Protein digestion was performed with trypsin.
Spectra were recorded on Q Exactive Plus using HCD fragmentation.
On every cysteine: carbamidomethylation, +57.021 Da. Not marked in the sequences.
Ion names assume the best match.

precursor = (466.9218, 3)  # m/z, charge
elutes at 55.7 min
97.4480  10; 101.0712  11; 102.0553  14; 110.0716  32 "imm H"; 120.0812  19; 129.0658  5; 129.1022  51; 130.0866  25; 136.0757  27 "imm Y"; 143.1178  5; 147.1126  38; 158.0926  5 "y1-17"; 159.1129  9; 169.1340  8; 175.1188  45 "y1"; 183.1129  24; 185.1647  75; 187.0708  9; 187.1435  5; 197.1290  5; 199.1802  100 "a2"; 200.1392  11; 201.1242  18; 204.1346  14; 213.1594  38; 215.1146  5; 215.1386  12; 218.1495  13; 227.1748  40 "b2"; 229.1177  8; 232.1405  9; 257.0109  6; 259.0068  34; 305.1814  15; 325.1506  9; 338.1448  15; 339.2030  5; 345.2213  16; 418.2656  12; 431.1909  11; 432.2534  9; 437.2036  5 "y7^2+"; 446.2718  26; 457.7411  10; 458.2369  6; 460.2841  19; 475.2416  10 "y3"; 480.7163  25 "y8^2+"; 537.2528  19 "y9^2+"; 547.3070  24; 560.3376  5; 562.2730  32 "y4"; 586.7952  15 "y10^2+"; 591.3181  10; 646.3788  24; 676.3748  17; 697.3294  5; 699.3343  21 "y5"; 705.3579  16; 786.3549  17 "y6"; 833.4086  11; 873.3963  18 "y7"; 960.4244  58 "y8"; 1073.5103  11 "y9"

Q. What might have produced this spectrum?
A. IIVLSSSHSYHR
Match confidence: confident, 99%

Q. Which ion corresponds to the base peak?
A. The ion a2 gives the peak at m/z 199.1802; it corresponds to the first 2 residues (II), charge 1+, minus CO.

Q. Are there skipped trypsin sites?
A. No site was missed.

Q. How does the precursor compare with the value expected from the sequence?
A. We calculate m/z 466.9211, so the error is +1.4 ppm.

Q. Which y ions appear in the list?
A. y1, y3, y4, y5, y6, y7, y8, y9 and y10.